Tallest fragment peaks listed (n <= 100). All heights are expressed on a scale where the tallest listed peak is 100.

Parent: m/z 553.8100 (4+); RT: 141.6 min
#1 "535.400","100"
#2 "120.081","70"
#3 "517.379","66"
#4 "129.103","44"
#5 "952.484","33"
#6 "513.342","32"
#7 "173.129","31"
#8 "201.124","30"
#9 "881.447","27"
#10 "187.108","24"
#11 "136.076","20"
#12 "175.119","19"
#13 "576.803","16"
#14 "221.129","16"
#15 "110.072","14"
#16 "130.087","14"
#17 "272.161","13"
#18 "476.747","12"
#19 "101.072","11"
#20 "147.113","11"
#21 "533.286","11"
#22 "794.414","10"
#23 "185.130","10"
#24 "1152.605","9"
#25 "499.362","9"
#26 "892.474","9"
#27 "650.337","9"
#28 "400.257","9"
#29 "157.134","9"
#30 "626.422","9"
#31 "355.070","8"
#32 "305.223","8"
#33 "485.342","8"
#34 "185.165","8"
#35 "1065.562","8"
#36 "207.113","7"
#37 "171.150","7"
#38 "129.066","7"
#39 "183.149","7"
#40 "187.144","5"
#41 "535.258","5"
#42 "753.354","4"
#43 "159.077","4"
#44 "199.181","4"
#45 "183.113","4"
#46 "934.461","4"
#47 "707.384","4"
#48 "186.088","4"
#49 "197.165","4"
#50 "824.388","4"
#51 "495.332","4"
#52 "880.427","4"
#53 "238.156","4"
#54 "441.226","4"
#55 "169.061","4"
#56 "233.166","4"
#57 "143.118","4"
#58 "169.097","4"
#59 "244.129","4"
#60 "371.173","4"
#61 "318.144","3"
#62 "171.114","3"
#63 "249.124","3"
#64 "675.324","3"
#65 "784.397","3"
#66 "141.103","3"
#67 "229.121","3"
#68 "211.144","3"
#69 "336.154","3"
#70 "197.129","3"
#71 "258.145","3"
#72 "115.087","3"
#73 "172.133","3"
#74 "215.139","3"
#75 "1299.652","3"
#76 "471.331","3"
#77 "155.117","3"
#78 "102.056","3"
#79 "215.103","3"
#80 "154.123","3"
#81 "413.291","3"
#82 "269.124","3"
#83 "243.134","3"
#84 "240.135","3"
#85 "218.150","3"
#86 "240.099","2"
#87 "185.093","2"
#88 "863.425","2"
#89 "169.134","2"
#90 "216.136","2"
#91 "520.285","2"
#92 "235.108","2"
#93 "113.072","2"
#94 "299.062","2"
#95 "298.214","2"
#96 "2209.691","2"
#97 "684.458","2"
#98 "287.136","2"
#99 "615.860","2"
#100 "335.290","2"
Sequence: KSLALLGQTFSLASSFRQEK picked at isotope +1
Probability: 90%
Molecular formula: C99H163N27O30 | Monoisotopic mass: 2210.2059 Da | Bond coverage: 12 of 19 | Protein's organism: Homo sapiens | Observed mass: 2211.211 Da (M+1 peak) | Residues whose order the peaks leave open: K1-S2, L3-A4, G7-T9, F16-E19
Assigned peaks: 101.072: imm Q, 102.056: imm E, 120.081: imm F, 129.103: y(1)-H2O, 130.087: y(1)-NH3, 147.113: y(1), 216.136: b(2), 258.145: y(2)-H2O, 269.124: internal GQT-H2O, 272.161: internal SLA, 287.136: internal GQT, 298.214: internal LAL, 318.144: internal TFS-H2O, 336.154: internal TFS, 400.257: b(4), 441.226: y(7)++, 476.747: y(8)++, 485.342: a(5), 495.332: b(5)-H2O, 513.342: b(5), 533.286: y(9)++, 576.803: y(10)++, 626.422: b(6), 650.337: y(11)++, 707.384: y(5), 784.397: y(14)-H2O++, 794.414: y(6), 863.425: y(7)-H2O, 881.447: y(7), 934.461: y(8)-H2O, 952.484: y(8), 1065.562: y(9), 1152.605: y(10), 1299.652: y(11)

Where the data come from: The sample originates from Homo sapiens. Sample details: strain: primary human umbilical vein endothelial cells (HUVEC); material: cells; extract: nuclear protein fraction; treatment: untreated control; method: Q Exactive, data-dependent label-free. The peptides result from digestion with trypsin. The fragments were produced by HCD.